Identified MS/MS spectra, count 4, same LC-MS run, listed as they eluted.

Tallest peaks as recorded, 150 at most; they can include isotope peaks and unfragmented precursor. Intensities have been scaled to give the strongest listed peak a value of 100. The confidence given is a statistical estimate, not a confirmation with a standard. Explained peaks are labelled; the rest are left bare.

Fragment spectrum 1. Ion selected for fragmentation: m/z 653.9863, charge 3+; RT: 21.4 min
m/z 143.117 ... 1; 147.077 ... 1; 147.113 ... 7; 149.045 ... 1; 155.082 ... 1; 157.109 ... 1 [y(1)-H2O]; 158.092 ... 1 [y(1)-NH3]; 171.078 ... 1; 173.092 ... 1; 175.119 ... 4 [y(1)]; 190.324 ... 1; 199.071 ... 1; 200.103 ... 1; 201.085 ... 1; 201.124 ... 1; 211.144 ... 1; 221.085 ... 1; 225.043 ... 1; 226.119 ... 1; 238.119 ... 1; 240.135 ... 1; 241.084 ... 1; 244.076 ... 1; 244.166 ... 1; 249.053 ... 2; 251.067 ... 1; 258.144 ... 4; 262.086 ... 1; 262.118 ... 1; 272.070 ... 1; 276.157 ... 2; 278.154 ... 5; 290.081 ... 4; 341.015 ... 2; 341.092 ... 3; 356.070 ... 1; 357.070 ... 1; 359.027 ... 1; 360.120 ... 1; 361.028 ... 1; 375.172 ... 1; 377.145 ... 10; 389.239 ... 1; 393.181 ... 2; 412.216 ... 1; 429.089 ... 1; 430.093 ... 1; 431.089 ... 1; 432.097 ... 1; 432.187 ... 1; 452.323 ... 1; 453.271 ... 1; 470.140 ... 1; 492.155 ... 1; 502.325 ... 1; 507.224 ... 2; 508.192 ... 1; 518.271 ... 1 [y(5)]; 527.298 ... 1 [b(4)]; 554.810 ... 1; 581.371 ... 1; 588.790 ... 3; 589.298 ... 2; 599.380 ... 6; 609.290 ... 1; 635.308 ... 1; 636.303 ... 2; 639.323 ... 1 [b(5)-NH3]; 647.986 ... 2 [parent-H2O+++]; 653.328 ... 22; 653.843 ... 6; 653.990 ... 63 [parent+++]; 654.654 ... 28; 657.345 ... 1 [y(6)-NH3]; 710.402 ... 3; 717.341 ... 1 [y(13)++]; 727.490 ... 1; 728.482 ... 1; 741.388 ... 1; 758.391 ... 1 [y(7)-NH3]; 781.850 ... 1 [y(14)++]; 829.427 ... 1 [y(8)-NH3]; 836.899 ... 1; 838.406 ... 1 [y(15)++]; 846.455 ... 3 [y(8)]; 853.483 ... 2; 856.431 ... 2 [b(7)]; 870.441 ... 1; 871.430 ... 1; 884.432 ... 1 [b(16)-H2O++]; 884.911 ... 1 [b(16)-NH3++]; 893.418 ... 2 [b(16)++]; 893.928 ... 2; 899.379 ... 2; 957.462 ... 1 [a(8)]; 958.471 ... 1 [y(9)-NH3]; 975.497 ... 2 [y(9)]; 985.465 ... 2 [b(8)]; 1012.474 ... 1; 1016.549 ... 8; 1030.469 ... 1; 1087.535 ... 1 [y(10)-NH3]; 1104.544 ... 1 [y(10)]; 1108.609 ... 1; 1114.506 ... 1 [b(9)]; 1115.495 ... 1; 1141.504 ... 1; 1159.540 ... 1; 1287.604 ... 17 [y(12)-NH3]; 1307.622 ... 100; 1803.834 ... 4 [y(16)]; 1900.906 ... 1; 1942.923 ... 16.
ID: RQLEEAEEEATRANASR
Probability correct: 0.90
Calculated monoisotopic mass: 1958.9406 Da
Precursor error: -1.8 ppm
Neutral mass: 1958.937 Da
Probable co-eluting peptide: EC(+57.02)C(+57.02)EKPLLEK (2+), giving y(1) 147.113, y(2) 276.157, b(2) 290.081, y(3) 389.239, y(4) 502.325, y(5) 599.380, y(8) 1016.549, b(8) 1030.469

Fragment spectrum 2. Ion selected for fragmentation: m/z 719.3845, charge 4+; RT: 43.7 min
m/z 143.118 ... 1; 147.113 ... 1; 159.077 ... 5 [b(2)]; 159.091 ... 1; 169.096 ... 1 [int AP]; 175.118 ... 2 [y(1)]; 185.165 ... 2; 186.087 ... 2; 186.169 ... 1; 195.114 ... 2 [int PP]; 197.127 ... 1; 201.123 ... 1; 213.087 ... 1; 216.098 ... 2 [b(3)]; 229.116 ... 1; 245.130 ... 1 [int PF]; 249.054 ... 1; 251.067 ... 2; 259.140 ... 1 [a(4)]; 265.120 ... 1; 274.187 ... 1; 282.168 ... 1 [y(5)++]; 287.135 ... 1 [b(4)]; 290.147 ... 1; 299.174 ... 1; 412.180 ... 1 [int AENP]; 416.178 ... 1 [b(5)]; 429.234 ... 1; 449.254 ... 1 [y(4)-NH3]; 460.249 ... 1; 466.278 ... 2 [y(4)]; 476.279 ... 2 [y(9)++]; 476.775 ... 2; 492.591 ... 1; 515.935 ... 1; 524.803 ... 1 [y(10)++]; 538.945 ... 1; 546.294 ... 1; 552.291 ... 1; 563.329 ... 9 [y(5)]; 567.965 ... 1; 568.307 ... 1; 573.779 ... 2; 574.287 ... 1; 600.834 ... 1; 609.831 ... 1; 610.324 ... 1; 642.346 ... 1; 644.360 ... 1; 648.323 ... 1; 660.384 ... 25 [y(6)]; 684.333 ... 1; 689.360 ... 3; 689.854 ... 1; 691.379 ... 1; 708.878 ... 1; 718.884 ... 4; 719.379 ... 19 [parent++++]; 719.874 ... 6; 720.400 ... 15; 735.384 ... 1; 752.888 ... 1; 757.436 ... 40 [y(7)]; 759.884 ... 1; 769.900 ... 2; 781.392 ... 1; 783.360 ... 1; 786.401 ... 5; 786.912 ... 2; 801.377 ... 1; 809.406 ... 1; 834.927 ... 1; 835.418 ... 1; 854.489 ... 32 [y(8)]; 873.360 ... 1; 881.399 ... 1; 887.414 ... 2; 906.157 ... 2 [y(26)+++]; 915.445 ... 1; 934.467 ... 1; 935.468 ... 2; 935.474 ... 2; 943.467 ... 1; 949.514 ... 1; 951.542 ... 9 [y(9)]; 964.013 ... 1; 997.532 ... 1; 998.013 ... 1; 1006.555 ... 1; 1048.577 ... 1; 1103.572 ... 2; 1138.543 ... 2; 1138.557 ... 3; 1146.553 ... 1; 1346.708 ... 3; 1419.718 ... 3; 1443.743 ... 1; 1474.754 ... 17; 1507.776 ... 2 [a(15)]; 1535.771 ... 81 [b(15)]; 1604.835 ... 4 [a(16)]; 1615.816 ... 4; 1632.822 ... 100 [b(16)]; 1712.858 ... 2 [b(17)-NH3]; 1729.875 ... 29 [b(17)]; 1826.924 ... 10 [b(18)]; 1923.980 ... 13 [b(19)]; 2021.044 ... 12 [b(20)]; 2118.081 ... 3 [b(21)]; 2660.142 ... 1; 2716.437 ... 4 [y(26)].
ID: SAGAENPRPFSPPRAPPPPPPPPPPPPR
Probability correct: 0.90
Calculated monoisotopic mass: 2873.5089 Da
Precursor error: -0.0 ppm
Neutral mass: 2873.509 Da

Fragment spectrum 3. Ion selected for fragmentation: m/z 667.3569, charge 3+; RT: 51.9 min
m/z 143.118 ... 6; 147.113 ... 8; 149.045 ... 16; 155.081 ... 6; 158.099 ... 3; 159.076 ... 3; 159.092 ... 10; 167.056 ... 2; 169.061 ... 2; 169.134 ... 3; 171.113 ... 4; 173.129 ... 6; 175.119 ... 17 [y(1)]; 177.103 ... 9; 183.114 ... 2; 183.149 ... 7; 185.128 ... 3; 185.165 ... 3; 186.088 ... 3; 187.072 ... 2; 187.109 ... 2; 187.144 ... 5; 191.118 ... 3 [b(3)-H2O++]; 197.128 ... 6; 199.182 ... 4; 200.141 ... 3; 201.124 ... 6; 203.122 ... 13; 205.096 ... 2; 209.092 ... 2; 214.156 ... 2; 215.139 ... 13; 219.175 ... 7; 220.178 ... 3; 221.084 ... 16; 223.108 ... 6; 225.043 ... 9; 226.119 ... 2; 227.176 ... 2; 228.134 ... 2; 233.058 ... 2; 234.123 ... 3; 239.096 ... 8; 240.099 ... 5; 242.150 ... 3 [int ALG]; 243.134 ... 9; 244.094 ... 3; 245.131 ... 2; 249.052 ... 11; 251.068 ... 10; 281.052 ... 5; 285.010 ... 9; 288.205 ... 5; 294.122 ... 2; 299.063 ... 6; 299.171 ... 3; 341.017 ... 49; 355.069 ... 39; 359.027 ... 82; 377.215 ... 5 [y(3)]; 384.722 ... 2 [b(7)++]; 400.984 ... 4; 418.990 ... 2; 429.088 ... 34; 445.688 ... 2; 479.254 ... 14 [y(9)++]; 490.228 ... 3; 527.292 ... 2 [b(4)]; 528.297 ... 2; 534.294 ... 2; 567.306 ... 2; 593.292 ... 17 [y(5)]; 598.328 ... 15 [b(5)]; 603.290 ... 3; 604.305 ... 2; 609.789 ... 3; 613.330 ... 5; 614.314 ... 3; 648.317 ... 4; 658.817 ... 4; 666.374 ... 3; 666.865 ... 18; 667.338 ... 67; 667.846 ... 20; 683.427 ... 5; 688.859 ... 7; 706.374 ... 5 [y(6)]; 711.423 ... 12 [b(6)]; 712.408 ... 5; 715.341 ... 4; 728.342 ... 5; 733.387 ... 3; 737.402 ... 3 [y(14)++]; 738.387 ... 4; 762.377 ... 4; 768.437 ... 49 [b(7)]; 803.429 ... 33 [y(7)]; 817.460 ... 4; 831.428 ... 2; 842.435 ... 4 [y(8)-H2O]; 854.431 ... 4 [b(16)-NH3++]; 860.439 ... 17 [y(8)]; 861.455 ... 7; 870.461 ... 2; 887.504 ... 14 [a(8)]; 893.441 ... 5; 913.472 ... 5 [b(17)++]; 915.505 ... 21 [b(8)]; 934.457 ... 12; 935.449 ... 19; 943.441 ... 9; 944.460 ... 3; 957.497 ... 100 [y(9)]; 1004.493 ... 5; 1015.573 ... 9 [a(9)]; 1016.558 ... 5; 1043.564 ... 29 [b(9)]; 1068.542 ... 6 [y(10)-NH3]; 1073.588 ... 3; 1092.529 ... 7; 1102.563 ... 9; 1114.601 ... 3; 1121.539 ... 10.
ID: RELQALGFQPGPITDTTR
Probability correct: 0.99
Calculated monoisotopic mass: 1999.0487 Da
Precursor error: +0.1 ppm
Neutral mass: 1999.049 Da

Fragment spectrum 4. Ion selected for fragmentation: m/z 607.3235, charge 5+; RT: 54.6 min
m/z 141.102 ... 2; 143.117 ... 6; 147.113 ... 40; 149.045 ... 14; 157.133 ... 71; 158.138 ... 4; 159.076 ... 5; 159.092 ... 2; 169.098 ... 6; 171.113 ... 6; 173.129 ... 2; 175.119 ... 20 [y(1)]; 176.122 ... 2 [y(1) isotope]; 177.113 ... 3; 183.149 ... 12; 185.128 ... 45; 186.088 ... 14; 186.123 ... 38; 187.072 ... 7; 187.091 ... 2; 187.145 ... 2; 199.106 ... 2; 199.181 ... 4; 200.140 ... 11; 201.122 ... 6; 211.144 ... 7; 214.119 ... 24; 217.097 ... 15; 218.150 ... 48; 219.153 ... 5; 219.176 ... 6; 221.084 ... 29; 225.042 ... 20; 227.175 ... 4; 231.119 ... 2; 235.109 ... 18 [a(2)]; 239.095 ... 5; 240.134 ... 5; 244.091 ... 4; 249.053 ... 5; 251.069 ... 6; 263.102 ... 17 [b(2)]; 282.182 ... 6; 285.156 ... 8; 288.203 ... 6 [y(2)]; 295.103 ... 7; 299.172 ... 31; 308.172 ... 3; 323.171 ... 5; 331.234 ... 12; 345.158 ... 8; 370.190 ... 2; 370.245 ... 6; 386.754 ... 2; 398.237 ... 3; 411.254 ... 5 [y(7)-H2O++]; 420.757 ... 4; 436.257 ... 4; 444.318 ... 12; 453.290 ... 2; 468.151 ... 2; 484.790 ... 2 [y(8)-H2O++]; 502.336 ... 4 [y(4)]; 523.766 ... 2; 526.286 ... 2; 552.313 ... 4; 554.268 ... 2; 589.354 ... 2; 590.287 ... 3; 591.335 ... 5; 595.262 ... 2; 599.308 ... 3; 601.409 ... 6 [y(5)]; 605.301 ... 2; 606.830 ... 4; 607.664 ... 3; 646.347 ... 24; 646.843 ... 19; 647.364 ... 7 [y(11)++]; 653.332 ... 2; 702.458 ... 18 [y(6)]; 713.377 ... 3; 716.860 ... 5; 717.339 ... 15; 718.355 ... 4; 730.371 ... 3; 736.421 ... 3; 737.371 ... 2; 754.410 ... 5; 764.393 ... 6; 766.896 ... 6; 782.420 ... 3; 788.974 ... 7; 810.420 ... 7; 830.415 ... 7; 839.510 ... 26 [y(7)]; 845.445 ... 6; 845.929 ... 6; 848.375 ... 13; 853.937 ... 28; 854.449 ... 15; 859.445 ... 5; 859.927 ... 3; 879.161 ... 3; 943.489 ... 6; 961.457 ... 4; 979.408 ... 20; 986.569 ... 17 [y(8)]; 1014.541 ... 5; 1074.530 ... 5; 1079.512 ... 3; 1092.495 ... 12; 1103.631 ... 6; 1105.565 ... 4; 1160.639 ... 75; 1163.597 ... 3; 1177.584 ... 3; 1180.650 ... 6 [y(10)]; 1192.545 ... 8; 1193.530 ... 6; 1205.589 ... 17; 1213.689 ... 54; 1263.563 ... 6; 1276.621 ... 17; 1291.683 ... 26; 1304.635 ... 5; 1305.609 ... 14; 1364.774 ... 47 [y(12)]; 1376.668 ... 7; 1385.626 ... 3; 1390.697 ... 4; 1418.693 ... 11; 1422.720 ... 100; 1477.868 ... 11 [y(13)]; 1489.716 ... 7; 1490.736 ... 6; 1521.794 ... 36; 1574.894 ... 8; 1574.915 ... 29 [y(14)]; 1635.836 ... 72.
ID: FDAGSGM(+15.99)ATIRHPTPLALGHFHTVTLLR
Probability correct: 0.90
Calculated monoisotopic mass: 3031.5814 Da
Precursor error: -0.1 ppm
Neutral mass: 3031.581 Da
Probable co-eluting peptide: LANVMMGPYRQDLLAK (3+), giving y(1) 147.113, b(2) 185.128, y(2) 218.150, b(3) 299.172, y(3) 331.234, b(4) 398.237, y(4) 444.318, b(7) 717.339, y(10) 1160.639, y(11) 1291.683, y(12) 1422.720, y(13) 1521.794, y(14) 1635.836

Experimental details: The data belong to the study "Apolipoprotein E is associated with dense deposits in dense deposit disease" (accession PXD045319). The sample comes from Homo sapiens. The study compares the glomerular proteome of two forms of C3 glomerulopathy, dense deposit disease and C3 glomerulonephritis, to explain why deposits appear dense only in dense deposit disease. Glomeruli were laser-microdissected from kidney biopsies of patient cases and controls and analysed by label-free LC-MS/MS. Experimental condition: material: laser-microdissected glomeruli (FFPE kidney biopsy); clinical group: C3 glomerulonephritis. Digestion: trypsin.